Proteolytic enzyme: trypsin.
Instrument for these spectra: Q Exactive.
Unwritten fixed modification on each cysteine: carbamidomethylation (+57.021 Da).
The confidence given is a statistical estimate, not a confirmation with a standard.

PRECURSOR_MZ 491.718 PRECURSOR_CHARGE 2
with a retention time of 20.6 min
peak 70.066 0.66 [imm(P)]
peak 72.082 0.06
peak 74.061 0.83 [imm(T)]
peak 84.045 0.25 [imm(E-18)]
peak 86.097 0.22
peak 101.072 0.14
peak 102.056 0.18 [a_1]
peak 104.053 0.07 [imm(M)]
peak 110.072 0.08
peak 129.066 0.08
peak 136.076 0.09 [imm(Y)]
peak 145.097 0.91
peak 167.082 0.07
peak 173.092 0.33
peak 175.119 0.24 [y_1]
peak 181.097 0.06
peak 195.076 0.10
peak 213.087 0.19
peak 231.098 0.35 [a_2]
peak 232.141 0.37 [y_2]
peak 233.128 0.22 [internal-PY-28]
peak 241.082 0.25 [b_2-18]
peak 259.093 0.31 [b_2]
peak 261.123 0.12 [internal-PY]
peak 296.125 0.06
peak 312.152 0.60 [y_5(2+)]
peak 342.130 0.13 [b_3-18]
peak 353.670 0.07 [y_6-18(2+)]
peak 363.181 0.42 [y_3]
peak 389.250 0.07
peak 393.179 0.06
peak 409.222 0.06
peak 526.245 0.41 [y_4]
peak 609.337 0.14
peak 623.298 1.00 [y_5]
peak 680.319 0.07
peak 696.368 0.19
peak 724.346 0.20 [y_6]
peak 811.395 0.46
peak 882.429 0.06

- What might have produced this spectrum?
  - EETPYMGR - high, 99%

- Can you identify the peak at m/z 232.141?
  Ion y_2 is the peak at m/z 232.141: the last 2 residues (GR), charge 1+.

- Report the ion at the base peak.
  For m/z 623.298, the assignment is y_5: the last 5 residues (PYMGR), charge 1+.